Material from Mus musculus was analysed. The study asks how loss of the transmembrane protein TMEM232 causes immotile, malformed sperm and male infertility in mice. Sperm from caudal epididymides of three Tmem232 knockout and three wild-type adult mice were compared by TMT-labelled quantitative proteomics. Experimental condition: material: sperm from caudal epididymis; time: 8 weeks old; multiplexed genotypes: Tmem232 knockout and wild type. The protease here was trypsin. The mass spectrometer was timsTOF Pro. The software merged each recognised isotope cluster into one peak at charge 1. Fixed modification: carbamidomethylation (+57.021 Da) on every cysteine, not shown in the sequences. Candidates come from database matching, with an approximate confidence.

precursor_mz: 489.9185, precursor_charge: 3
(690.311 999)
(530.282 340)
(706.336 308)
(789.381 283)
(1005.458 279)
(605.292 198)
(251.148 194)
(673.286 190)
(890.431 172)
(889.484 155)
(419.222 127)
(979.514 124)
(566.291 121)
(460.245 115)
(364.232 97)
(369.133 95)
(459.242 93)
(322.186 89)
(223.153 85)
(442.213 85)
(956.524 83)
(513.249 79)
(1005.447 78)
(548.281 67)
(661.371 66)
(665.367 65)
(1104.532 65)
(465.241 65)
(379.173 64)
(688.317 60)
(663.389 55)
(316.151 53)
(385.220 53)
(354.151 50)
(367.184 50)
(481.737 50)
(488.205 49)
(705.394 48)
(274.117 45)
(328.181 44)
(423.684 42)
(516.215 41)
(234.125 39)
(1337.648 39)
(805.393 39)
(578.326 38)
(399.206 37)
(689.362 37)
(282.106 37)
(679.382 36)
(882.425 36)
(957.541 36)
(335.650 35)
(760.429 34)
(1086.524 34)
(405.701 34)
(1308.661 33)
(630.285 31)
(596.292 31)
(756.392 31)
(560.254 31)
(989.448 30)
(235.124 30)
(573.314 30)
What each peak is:
y2 +FR: 322.186
y3 +H: 459.242
y4 +A: 530.282
y5 +C: 690.311
y6 +V: 789.381
y7 +T: 890.431
y8 +D: 1005.458
y9 +V: 1104.532
b2 +LH: 251.148
b3 +I: 364.232
b5 +VD: 578.326
b6 +T: 679.382
y3-NH3: 442.213
y4-NH3: 513.249
y5-NH3: 673.286
y9-H2O: 1086.524
y11-NH3: 1337.648
b6-H2O: 661.371
b7-H2O: 760.429
a2: 223.153
int(VDT): 316.151
int(CAH): 369.133
int(HIVD): 465.241
Peptide call: LHIVDTVCAHFR [99%]
Mods: only the fixed ones | Formula: C65H102N20O17S | Theoretical neutral mass: 1466.7453 Da | Matched intensity: 57% | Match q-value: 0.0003 | Taxon: Mus musculus | Precursor neutral mass: 1466.734 Da